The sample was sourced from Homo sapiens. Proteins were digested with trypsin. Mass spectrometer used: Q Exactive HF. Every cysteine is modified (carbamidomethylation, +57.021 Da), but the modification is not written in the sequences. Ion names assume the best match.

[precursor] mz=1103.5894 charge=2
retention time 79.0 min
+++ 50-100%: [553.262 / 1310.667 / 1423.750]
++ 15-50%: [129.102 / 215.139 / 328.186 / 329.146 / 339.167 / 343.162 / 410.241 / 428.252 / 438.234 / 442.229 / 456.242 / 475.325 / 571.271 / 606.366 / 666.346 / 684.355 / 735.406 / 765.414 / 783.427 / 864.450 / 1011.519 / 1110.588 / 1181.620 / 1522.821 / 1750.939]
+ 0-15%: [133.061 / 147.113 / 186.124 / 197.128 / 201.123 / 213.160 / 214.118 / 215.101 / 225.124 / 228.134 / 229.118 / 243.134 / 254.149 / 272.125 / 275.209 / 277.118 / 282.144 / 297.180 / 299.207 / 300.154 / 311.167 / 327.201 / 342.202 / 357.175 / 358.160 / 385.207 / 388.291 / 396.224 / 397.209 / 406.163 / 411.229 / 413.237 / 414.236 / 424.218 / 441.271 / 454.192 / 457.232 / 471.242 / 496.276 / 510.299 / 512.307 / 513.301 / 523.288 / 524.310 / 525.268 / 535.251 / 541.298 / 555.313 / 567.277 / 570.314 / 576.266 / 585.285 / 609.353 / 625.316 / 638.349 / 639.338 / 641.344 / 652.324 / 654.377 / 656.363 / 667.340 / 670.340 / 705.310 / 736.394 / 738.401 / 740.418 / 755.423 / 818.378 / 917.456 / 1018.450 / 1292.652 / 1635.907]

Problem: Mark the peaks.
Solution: 147.113 is y1, 275.209 is y2, 388.291 is y3, 475.325 is y4, 606.366 is y5, 735.406 is y6, 864.450 is y7, 1011.519 is y8, 1110.588 is y9, 1181.620 is y10, 1310.667 is y11, 1423.750 is y12, 1522.821 is y13, 1635.907 is y14, 1750.939 is y15, 243.134 is b2, 300.154 is b3, 357.175 is b4, 456.242 is b5, 571.271 is b6, 684.355 is b7, 783.427 is b8, 129.102 is y1-H2O, 1292.652 is y11-H2O, 225.124 is b2-H2O, 282.144 is b3-H2O, 339.167 is b4-H2O, 438.234 is b5-H2O, 553.262 is b6-H2O, 666.346 is b7-H2O, 765.414 is b8-H2O, 215.139 is a2, 428.252 is a5, 656.363 is a7, 201.123 is internal SL, 213.160 is internal LV, 214.118 is internal GGV, 215.101 is internal VD, 228.134 is internal LGG, 229.118 is internal DL, 272.125 is internal GVD, 277.118 is internal FE, 327.201 is internal LGGV, 328.186 is internal VDL, 329.146 is internal GGVD, 342.202 is internal VIE, 385.207 is internal GVDL, 406.163 is internal FEE, 413.237 is internal VIEA, 441.271 is internal DLVI

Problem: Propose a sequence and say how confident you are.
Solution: ELGGVDLVIEAVFEEMSLKK
How sure: confident, 99%